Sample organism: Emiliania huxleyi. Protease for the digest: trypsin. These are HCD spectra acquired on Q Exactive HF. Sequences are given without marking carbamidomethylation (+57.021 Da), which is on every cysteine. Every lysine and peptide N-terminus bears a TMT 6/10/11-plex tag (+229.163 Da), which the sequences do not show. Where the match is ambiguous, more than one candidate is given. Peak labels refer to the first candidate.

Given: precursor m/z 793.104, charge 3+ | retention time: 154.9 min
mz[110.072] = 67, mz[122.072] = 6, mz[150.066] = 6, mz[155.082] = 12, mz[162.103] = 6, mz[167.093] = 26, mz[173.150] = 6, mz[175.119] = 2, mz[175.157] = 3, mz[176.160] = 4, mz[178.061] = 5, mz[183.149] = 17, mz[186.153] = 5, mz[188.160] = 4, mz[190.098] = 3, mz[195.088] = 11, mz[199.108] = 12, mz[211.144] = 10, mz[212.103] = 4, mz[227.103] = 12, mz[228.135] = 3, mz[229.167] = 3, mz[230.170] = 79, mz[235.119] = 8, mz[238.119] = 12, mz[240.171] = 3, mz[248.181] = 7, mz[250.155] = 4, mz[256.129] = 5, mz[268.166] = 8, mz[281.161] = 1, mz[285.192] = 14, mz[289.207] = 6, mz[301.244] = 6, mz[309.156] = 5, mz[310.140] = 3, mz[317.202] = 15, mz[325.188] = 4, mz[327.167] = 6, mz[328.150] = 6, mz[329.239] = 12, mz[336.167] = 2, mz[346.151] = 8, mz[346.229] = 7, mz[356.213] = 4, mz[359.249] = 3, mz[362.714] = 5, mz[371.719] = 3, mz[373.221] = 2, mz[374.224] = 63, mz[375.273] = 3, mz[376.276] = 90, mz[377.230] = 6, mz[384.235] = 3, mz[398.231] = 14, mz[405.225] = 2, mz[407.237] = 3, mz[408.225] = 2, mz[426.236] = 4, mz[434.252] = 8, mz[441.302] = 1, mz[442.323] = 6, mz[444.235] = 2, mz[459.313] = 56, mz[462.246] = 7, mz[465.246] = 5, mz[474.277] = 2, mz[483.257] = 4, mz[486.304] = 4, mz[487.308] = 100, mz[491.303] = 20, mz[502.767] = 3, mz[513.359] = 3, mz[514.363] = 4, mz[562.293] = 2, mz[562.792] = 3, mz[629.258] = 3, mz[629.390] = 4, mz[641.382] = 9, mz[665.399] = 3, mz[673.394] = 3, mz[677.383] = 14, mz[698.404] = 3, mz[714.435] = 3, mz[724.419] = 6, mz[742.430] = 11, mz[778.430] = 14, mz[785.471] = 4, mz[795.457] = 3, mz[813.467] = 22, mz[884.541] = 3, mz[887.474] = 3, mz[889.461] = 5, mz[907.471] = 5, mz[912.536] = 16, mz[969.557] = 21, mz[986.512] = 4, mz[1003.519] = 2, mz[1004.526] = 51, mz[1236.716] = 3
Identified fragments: {"376.276": "y1", "491.303": "y2", "677.383": "y3", "778.430": "y4", "907.471": "y5", "1004.526": "y6", "502.767": "y6 2+", "317.202": "b1", "374.224": "b2", "487.308": "b3", "641.382": "b5", "742.430": "b6", "813.467": "b7", "912.536": "b8", "969.557": "b9", "1236.716": "b12", "359.249": "y1-NH3", "474.277": "y2-NH3", "889.461": "y5-H2O", "986.512": "y6-H2O", "562.293": "y7-H2O 2+", "356.213": "b2-H2O", "724.419": "b6-H2O", "795.457": "b7-H2O", "289.207": "a1", "346.229": "a2", "459.313": "a3", "714.435": "a6", "785.471": "a7", "884.541": "a8", "155.082": "internal PG", "167.093": "internal GH-CO", "183.149": "internal IP-CO", "195.088": "internal GH", "199.108": "internal PE-CO", "211.144": "internal IP", "227.103": "internal PE", "228.135": "internal AVG", "235.119": "internal HP", "238.119": "internal PGT-H2O", "256.129": "internal PGT", "268.166": "internal GIP", "310.140": "internal PET-H2O", "325.188": "internal GIPG", "327.167": "internal PGTA", "328.150": "internal PET", "405.225": "internal PLGH", "426.236": "internal PGTAV", "483.257": "internal PGTAVG", "629.258": "internal PETWD", "110.072": "imm H", "230.170": "whole tag", "562.792": "y7-H2O 2+ M+1"}
Potential peptides: {"SGIPGTAVGPLGHPETWDK": "confident"}
Mods: only the fixed ones
Cleavages seen: 15 of 18
Species: Emiliania huxleyi
Order not fixed by the main ion series: P4-G5, P10-G12